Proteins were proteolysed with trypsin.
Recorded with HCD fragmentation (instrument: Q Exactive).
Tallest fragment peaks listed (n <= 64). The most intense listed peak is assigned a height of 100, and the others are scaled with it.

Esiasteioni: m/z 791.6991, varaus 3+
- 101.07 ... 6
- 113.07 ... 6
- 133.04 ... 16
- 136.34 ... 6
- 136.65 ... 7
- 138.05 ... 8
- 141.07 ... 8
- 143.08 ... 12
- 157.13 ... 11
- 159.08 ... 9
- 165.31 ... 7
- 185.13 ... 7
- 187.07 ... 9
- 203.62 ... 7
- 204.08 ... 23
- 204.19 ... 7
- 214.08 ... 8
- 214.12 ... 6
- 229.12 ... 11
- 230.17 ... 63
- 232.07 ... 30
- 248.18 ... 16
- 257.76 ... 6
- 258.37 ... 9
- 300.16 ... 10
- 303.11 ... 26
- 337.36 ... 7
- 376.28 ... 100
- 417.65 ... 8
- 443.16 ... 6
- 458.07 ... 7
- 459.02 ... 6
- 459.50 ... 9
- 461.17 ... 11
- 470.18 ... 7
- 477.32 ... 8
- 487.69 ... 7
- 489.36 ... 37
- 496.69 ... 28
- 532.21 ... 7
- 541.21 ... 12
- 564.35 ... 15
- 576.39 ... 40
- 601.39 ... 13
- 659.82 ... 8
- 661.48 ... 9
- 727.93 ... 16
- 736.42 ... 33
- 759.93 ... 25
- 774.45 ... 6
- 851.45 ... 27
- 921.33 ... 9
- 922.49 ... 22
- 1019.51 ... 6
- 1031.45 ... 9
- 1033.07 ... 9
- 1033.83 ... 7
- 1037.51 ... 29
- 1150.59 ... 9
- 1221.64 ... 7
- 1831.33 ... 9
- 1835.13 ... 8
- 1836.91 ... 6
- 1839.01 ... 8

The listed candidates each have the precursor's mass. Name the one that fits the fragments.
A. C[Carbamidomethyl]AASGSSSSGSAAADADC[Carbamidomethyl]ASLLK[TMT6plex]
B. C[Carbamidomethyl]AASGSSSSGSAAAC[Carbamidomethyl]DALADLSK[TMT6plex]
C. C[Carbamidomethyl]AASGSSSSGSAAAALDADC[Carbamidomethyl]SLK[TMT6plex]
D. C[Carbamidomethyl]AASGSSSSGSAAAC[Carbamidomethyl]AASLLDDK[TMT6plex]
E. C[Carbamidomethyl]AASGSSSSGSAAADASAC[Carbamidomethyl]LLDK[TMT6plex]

C, C[Carbamidomethyl]AASGSSSSGSAAAALDADC[Carbamidomethyl]SLK[TMT6plex]. How many b and y ions match? 5 for A, 5 for B, 11 for C, 4 for D and 4 for E.

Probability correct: 99%
Fragment annotation: a1+ = 133.04; internal AS-H2O = 141.07; internal AA = 143.08; internal AL-CO = 157.13; internal AS = 159.08; internal AL = 185.13; internal DA = 187.07; a2+ = 204.08; internal AAA = 214.12; internal LD = 229.12; tag ion = 230.17; b2+ = 232.07; internal ALD = 300.16; b3+ = 303.11; y1+ = 376.28; y2+ = 489.36; y3+ = 576.39; y4+ = 736.42; y5+ = 851.45; b11-H2O+ = 921.33; y6+ = 922.49; y7-H2O+ = 1019.51; y7+ = 1037.51; y8+ = 1150.59; y9+ = 1221.64